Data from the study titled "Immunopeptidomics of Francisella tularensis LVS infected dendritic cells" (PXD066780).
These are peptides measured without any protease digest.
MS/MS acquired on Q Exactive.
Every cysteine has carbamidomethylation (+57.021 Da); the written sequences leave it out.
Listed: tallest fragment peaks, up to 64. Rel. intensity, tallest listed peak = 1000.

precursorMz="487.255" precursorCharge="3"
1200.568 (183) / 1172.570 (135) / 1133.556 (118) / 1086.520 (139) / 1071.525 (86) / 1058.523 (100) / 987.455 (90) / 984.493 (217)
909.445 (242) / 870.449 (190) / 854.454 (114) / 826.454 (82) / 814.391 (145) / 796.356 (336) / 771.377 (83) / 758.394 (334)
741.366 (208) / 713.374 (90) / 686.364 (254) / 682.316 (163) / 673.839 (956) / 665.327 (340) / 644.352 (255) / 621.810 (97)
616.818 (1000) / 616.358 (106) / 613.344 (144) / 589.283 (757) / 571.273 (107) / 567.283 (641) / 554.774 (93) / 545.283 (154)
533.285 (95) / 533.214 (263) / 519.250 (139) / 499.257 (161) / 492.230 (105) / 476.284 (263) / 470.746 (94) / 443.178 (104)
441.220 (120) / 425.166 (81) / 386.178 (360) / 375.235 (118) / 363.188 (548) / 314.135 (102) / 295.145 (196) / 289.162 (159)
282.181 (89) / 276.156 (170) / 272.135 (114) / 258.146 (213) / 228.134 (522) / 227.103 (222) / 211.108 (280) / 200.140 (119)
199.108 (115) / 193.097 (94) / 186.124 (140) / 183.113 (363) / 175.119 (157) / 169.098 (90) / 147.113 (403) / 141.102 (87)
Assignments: 147.11 is y1 | 276.16 is y2 | 363.19 is y3 | 492.23 is y4 | 589.28 is y5 | 295.15 is y5 2+ | 814.39 is y8 | 1133.56 is y10 | 567.28 is y10 2+ | 616.82 is y11 2+ | 673.84 is y12 2+ | 228.13 is b2 | 258.15 is y2-H2O | 571.27 is y5-H2O | 665.33 is y12-NH3 2+ | 211.11 is b2-NH3 | 686.36 is b6-NH3 | 854.45 is b8-NH3 | 200.14 is a2 | 141.10 is internal-PA-CO | 169.10 is internal-PA | 199.11 is internal-PE-CO | 227.10 is internal-PE | 314.14 is internal-PES | 443.18 is internal-PESE | 533.29 is internal-NVYR
Leading candidate: LNVYRGPAPESEK
Probability: 99%
Alternatives: none
Chemical formula: C64H102N18O21
Theoretical neutral mass: 1458.7467 Da
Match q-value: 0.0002
Source protein: Mast cell carboxypeptidase A (Cpa3, P15089)
Position in protein: 269-281
Precursor neutral mass: 1458.743 Da